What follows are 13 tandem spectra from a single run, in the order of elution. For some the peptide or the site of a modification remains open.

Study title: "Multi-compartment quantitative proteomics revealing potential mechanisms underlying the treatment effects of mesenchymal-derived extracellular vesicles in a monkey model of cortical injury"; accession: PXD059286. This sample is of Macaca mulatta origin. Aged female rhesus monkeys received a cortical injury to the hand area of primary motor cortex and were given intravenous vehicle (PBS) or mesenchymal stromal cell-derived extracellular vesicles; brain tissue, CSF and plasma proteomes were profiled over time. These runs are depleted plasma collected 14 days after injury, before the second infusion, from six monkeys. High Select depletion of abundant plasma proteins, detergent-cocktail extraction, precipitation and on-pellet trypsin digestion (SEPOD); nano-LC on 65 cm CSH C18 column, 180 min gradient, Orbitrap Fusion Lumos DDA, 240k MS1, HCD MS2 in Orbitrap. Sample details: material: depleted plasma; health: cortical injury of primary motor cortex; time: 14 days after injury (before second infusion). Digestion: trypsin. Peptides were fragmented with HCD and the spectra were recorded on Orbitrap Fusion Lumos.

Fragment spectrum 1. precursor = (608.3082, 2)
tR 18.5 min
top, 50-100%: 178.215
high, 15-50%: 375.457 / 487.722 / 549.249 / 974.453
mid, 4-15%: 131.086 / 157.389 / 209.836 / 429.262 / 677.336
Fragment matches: y7^2 487.72, y4 549.25, y5 677.34
Top hit: KIC(+57.02)HKDVC(+57.02)R 90%
Precursor error: +0.5 ppm; Protein: Complement C3 (LOC714514, A0A5F7ZKP5); Order not shown by the fragments: K1-I2, C3-H4, D6-R9

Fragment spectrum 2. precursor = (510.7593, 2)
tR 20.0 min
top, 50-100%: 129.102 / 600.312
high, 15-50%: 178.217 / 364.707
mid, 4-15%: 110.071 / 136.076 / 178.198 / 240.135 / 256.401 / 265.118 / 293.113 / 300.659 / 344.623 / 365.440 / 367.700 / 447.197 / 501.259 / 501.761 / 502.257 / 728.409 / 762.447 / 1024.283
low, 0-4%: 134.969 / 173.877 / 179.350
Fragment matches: Y immonium 136.08, a2 265.12, b2 293.11, y6^2 300.66, y7^2 364.71, y6 600.31, y7 728.41
Top hit: YEKPGSSPR 90%
Precursor error: +0.4 ppm; Protein: Fibronectin (FN1, G7N8U7); Order not shown by the fragments: Y1-E2, P4-R9

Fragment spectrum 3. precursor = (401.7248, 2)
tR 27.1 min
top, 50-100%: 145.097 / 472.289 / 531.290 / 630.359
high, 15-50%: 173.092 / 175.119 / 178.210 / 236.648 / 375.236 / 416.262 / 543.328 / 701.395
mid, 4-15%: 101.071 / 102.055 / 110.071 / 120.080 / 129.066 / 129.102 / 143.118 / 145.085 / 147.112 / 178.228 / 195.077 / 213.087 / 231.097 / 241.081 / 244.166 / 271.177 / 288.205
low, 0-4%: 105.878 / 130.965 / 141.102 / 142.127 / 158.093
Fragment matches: Q immonium 101.07, a2 145.10, y1-NH3 158.09, b2 173.09, y1 175.12, a3 244.17, y2-NH3 271.18, y2 288.21, y3 416.26, y4 531.29, y5 630.36, y6 701.40
Top hit: TAVDQIR 99%
Precursor error: +0.7 ppm; Order not shown by the fragments: none

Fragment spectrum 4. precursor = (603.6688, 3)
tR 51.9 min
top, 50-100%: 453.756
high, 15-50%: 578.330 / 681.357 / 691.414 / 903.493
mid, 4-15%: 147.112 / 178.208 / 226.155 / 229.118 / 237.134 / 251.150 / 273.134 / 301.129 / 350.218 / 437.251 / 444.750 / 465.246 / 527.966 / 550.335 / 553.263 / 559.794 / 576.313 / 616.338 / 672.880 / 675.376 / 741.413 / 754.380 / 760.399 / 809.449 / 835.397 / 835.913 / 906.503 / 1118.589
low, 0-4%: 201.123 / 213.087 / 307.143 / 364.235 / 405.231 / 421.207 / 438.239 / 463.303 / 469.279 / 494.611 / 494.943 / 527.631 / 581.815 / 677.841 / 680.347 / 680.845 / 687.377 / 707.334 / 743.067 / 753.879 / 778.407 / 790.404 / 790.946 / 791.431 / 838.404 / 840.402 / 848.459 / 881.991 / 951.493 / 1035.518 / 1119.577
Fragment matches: y1 147.11, a2 201.12, internal PD 213.09, internal PK 226.16, b2 229.12, internal VH 237.13, internal HL 251.15, internal VHL 350.22, internal HLL 364.24, y6^2 405.23, y3-NH3 421.21, a4 437.25, y3 438.24, y7-H2O^2 444.75, y7^2 453.76, internal VHLL 463.30, b4 465.25, internal DPKK 469.28, y12^3 494.61, y12^3 13C 494.94, y13^3 527.63, a5 550.34, y4 553.26, y9^2 559.79, b5 578.33, y10^2 616.34, y11^2 672.88, y5 681.36, b6 691.41, y12^2 741.41, internal PKKDQY 760.40, y13^2 790.95, y6-H2O 791.43, y6 809.45, y14^2 848.46, b8 903.49, y7 906.50, y9 1118.59
Top hit: IDVHLLPDPKKDQYK 99%
Precursor error: +0.7 ppm; Order not shown by the fragments: P7-D8, Q13-Y14

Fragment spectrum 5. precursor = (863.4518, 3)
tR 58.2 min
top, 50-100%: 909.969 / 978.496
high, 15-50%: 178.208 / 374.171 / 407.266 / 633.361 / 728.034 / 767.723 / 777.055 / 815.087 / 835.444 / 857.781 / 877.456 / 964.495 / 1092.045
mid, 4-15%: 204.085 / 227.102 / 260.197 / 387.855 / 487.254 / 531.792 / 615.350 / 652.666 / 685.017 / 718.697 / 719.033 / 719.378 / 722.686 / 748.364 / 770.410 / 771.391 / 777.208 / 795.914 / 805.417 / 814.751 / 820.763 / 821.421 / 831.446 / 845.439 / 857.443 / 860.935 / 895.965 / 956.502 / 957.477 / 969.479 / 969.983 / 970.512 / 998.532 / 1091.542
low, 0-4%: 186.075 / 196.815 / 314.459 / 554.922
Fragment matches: internal PE 227.10, y2 260.20, internal PEF 374.17, y3 407.27, internal PEFL 487.25, b10^2 531.79, y5-H2O 615.35, y5 633.36, y6 770.41, b15^2 795.91, b8 835.44, b16^2 845.44, precursor-H2O^3 857.44, precursor-NH3^3 857.78, y15^2 877.46, b17^2 909.97, b18-H2O^2 969.48, b18-NH3^2 969.98, b18^2 978.50, y8 998.53, b20^2 1091.54, b20^2 13C 1092.05
Top hit: APQGRVPEARPNSMVVEHPEFLK 90%
Precursor error: +0.2 ppm; Protein: Gelsolin (GSN, F7HP21); Order not shown by the fragments: A1-E8, A9-R10, P11-V15, P19-E20, L22-K23

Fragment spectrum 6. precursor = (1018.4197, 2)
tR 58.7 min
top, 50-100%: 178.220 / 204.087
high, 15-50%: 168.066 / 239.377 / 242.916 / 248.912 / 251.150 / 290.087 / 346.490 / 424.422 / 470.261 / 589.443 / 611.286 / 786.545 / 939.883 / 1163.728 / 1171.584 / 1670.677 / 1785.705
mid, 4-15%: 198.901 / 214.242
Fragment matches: b2 251.15, y5 611.29, y13 1670.68, y14 1785.71
Top hit: LHDTLDYEC(+57.02)YDGYESR 60%

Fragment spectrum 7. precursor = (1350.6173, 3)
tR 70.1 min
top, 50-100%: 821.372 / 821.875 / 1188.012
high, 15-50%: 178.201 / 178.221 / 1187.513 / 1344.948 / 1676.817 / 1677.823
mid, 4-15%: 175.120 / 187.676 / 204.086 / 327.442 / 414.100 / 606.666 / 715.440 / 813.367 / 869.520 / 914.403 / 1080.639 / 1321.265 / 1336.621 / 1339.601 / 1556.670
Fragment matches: y1 175.12, y7 715.44, b14^2 821.37, b14^2 13C 821.88, y9 869.52, b16^2 914.40, b21^2 1187.51, b21^2 13C 1188.01, precursor-NH3^3 1344.95, y17 1676.82, y17 13C 1677.82
Top hit: GSPVRQC(+57.02)RPNGMWDGETAVC(+57.02)DNGAGHC(+57.02)PNPGISLGAVR 60%

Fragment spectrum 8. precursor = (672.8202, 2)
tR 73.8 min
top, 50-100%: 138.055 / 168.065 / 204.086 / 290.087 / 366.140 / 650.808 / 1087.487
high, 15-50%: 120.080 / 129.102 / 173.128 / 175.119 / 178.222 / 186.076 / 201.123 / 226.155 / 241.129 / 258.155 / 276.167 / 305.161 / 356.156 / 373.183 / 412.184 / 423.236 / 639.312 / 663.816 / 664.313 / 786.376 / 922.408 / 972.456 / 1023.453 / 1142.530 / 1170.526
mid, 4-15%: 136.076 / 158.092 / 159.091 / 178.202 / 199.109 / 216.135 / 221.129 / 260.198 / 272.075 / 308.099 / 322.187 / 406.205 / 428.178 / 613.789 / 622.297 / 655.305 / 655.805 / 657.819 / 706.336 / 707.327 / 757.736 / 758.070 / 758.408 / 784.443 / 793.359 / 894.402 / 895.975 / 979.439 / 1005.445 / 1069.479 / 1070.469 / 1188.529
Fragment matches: F immonium 120.08, y1-NH3 158.09, W immonium 159.09, y1 175.12, b2-NH3 241.13, b2 258.16, y2-NH3 305.16, y2 322.19, b3-NH3 356.16, b3 373.18, y3-NH3 406.21, y3 423.24, y9-NH3^2 613.79, y9^2 622.30, y5 639.31, precursor-H2O^2 663.82, precursor-NH3^2 664.31, b5 706.34, y6 786.38, b6 793.36, b7 922.41, y7 972.46, b8-H2O 1005.45, b8 1023.45, y8-H2O 1069.48, y8-NH3 1070.47, y8 1087.49, a9 1142.53, b9 1170.53
Top hit: TRDWFSETFR 99%
Precursor error: -0.0 ppm; Order not shown by the fragments: none

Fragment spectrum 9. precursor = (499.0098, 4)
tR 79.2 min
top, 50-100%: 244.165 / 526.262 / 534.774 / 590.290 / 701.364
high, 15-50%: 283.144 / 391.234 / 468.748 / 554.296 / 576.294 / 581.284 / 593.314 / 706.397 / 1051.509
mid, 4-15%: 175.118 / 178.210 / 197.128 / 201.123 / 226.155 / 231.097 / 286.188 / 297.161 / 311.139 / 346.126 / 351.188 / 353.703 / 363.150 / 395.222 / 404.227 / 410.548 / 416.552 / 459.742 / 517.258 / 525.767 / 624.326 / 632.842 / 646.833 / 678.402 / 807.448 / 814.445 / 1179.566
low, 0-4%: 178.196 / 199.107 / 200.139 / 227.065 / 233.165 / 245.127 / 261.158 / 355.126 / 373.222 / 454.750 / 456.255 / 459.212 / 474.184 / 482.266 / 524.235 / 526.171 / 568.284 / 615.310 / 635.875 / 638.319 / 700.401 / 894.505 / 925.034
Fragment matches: y2-H2O 226.16, internal TE 231.10, internal IF-CO 233.17, y2 244.17, internal FP 245.13, internal IF 261.16, internal FY-CO 283.14, b5^2 297.16, internal FY 311.14, internal TED 346.13, y5^2 351.19, b6^2 353.70, y3-H2O 373.22, y3 391.23, b7-H2O^2 395.22, b7^2 404.23, b4 456.26, b8-H2O^2 459.74, b8^2 468.75, internal TEDQ 474.18, b9-H2O^2 517.26, b9^2 526.26, y4 554.30, b5-NH3 576.29, b10-H2O^2 581.28, b10^2 590.29, b5 593.31, b11-NH3^2 638.32, b11^2 646.83, a6 678.40, y5 701.36, b6 706.40, b7 807.45, y6 814.45, b9 1051.51, b10 1179.57
Top hit: VREAHLTEDQIFYFPK 99%
Precursor error: -0.2 ppm; Order not shown by the fragments: V1-A4, P15-K16

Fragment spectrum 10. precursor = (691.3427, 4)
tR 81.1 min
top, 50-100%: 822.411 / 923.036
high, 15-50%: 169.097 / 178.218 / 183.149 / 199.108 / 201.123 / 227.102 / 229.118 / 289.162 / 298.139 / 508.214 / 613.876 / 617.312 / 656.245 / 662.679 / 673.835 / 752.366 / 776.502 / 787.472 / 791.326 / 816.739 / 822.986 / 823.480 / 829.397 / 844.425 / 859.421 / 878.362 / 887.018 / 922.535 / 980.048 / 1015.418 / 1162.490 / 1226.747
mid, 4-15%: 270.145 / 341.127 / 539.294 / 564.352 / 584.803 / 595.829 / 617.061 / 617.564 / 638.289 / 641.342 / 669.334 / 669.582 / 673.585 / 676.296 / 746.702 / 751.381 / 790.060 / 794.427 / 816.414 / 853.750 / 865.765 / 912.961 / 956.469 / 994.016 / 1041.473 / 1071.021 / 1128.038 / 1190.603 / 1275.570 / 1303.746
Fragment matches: b2 169.10, a3 270.15, y2 289.16, b3 298.14, y9^2 508.21, y22^4 617.06, y11^2 638.29, y24^4 673.59, y24^4 13C 673.84, y6 676.30, y13^2 751.38, y20^3 752.37, y21^3 790.06, y7 791.33, y22^3 822.41, y15^2 844.43, y8 878.36, y16^2 912.96, y17^2 956.47, y9 1015.42, y19^2 1071.02, y20^2 1128.04, y10 1162.49, y11 1275.57
Top hit: APEPINTQSHSVLILFHSDNSGENR 99%
Precursor error: -0.1 ppm; Order not shown by the fragments: T7-Q8, S11-V12, N20-E23, N24-R25

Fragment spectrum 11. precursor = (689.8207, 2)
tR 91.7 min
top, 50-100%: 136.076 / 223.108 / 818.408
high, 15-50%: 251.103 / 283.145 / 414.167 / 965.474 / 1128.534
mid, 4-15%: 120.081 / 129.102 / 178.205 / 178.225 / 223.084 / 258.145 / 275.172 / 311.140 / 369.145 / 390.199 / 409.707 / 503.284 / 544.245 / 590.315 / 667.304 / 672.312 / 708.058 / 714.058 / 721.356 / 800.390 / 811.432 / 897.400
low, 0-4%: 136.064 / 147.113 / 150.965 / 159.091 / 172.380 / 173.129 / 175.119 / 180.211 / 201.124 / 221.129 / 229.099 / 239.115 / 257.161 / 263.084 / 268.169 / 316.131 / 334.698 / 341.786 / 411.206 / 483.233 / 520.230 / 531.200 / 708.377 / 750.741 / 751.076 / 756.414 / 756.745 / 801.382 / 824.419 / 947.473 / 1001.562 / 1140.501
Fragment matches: F immonium 120.08, y1-H2O 129.10, Y immonium 136.08, y1 147.11, internal SI-CO 173.13, internal SI 201.12, a2 223.11, internal PM 229.10, b2 251.10, y2-H2O 257.16, y2-NH3 258.15, y2 275.17, internal YF-CO 283.15, internal YF 311.14, internal PMS 316.13, y3 390.20, y7^2 409.71, b3 414.17, y4 503.28, internal PMSID 544.25, y5 590.32, y6 721.36, y7-NH3 801.38, y7 818.41, y8-H2O 947.47, y8 965.47, y9 1128.53
Top hit: SYYFPMSIDQK 99%
Precursor error: -0.5 ppm; Protein: Coagulation factor XIII B chain (F13B, F6XAB8); Order not shown by the fragments: S1-Y2

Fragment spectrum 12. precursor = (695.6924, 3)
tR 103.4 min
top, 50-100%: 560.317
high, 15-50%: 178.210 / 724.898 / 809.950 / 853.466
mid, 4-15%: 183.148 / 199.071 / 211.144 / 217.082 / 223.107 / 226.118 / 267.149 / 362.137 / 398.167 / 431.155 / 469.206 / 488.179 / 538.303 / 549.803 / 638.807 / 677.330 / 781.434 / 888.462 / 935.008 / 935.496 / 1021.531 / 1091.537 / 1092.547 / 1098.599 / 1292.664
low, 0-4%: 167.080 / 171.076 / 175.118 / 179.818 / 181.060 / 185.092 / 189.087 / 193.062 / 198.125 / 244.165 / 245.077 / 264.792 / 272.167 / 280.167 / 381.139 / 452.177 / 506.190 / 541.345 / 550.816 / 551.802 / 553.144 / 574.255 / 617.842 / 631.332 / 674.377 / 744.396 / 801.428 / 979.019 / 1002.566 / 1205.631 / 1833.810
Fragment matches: y1 175.12, a2 189.09, b2-H2O 199.07, b2 217.08, b3-H2O 362.14, b5-H2O 506.19, y10-NH3^2 551.80, y10^2 560.32, y11^2 617.84, b12^2 638.81, y12^2 674.38, y13^2 724.90, y14^2 781.43, y15-NH3^2 801.43, y15^2 809.95, y16^2 853.47, y17^2 935.01
Top hit: ESYSGITLDPRGIYGTISR 99%
Precursor error: +0.7 ppm; Order not shown by the fragments: E1-S2, P10-G12, I13-S18

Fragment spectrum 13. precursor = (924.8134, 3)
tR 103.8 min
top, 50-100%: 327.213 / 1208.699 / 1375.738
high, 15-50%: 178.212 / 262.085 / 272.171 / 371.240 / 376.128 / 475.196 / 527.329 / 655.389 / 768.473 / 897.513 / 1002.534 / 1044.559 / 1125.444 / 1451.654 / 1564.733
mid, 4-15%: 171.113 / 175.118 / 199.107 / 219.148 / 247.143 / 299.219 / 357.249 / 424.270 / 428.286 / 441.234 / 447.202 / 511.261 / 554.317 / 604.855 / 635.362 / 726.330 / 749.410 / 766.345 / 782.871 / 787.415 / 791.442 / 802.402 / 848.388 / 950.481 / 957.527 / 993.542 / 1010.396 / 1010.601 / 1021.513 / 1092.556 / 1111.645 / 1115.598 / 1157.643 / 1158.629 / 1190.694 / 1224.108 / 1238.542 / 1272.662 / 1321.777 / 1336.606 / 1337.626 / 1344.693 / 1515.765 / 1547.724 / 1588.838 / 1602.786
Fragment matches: internal AV 171.11, y1 175.12, internal PT 199.11, y2 272.17, a3 299.22, b3 327.21, y3 371.24, b4 424.27, internal PTLE 441.23, b10^2 511.26, y5 527.33, internal PTLEL 554.32, y11^2 604.86, b6 635.36, y6 655.39, b14^2 726.33, b7 749.41, y7 768.47, b15^2 782.87, y8 897.51, b9 950.48, y9 1010.60, b10 1021.51, b11 1092.56, y10 1111.65, y11-H2O 1190.69, y11 1208.70, y12 1321.78, b14 1451.65, b15-NH3 1547.72, b15 1564.73
Top hit: RAVPPNNSNAAEDDLPTLELQGVVPR 99%
Precursor error: -0.7 ppm; Order not shown by the fragments: R1-V3, P5-N6, S8-N9, E12-D14, G22-V23
Probably mixed in: TC(+57.02)NVPYIPNGVYSPLR (2+), giving b2 262.09, b3 376.13, b4 475.20, y7 791.44, y9 1002.53, y12 1375.74, y14 1588.84